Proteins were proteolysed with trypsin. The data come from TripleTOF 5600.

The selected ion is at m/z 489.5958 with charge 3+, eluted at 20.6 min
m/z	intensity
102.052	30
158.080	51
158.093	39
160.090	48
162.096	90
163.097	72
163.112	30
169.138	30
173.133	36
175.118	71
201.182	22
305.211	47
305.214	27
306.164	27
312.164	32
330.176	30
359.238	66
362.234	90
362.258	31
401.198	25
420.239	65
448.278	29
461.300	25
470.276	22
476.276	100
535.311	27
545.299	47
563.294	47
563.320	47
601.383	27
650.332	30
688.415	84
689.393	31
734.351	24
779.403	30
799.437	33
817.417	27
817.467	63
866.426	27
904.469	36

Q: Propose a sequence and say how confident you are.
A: (itraq8)-GNSSESIEAIR
Certainty: firm, 99%
Competing matches: none

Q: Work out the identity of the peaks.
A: 158.093 y1-NH3, 175.118 y1, 305.211 whole tag, 359.238 y3, 362.234 b1, 448.278 a2, 470.276 y4-H2O, 476.276 b2, 535.311 a3, 545.299 b3-H2O, 650.332 b4, 799.437 y7-H2O, 866.426 b6, 904.469 y8

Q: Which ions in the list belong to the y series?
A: y1, y3 and y8.

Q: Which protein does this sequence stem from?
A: Dynamin-like GTPase OPA1, mitochondrial (OPA1, A0ABI7ZJL2), residues 561 to 571.

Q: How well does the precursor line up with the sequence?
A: The mass error is -1.6 ppm, as the calculated m/z is 489.5966.